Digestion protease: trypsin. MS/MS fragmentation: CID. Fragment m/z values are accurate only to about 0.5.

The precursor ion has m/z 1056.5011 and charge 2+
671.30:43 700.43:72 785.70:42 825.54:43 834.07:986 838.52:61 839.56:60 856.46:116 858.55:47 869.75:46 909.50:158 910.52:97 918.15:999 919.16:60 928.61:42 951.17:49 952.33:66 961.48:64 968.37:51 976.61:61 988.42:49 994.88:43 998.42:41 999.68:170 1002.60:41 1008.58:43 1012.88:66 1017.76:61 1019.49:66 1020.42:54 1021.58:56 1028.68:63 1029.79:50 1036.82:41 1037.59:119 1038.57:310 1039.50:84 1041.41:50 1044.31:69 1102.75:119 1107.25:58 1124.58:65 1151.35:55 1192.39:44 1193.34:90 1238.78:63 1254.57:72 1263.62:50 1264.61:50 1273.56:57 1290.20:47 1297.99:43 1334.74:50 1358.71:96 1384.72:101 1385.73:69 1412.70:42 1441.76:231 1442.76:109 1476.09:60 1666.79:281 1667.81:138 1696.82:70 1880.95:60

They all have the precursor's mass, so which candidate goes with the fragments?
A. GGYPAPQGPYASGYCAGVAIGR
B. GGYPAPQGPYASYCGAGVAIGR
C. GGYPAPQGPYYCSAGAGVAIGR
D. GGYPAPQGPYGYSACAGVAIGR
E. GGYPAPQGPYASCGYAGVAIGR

Answer: C (GGYPAPQGPYYCSAGAGVAIGR). Matches among the b and y ions: 15 for A, 16 for B, 20 for C, 14 for D and 14 for E.

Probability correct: 99%
Matched peaks: {"b7+": 671.30, "y17++": 834.07, "y10+": 858.55, "y19++": 918.15, "y11+": 961.48, "b10+": 988.42, "y20++": 999.68, "y12+": 1124.58, "b12+": 1254.57, "y14+": 1384.72, "y14+ isotope": 1385.73, "b14+": 1412.70, "y15+": 1441.76, "y15+ isotope": 1442.76, "y17+": 1666.79, "y17+ isotope": 1667.81, "b18+": 1696.82, "b20+": 1880.95}